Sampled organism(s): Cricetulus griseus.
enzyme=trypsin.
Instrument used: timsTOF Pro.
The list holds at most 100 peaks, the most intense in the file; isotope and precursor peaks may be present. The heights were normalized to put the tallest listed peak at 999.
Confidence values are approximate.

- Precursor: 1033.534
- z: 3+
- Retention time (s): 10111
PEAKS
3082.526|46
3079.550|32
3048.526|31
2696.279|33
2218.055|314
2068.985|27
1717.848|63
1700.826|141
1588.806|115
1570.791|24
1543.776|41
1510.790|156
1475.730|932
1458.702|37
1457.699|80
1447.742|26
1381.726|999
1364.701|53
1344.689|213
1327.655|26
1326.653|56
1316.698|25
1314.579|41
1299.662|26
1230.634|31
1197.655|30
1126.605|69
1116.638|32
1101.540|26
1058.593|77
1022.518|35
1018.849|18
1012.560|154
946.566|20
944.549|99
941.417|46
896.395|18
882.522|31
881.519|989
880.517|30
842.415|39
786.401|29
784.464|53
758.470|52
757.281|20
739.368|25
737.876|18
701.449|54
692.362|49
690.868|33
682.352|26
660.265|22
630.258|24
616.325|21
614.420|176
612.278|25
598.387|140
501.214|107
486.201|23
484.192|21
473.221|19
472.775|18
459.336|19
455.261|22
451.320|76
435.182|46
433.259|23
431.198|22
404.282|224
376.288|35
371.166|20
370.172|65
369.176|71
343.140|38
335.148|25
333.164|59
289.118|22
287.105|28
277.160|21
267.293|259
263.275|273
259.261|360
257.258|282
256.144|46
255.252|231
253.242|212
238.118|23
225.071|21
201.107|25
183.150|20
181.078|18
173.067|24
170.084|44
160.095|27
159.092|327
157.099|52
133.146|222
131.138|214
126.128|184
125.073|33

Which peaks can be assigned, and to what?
[(451.320, "y1 +K(tmtpro)"), (598.387, "y2 +F"), (784.464, "y3 +W"), (881.519, "y4 +P"), (1012.560, "y5 +M"), (1126.605, "y6 +N"), (1381.726, "y9 +PSA"), (404.282, "b1 +(tmtpro)-V"), (614.420, "b3 +PI"), (701.449, "b4 +S"), (758.470, "b5 +G"), (944.549, "b6 +W"), (1058.593, "b7 +N"), (1230.634, "b9 +GD"), (1344.689, "b10 +N"), (1475.730, "b11 +M"), (1588.806, "b12 +L"), (1717.848, "b13 +E"), (2218.055, "b18"), (1364.701, "y9-NH3"), (682.352, "y9-H2O^2"), (1457.699, "b11-H2O"), (1570.791, "b12-H2O"), (1700.826, "b13-NH3"), (2068.985, "b17-H2O"), (376.288, "a1"), (1316.698, "a10"), (343.140, "int(NMP)"), (370.172, "int(PSAN)"), (501.214, "int(PSANM)"), (159.092, "imm(W)"), (126.128, "tag reporter"), (131.138, "tag reporter"), (133.146, "tag reporter"), (160.095, "imm(W) iso1"), (882.522, "y4 iso1"), (1458.702, "b11-H2O iso1")]

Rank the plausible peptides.
- (tmtpro)-VPISGWNGDNMLEPSANMPWFK(tmtpro), probability 99%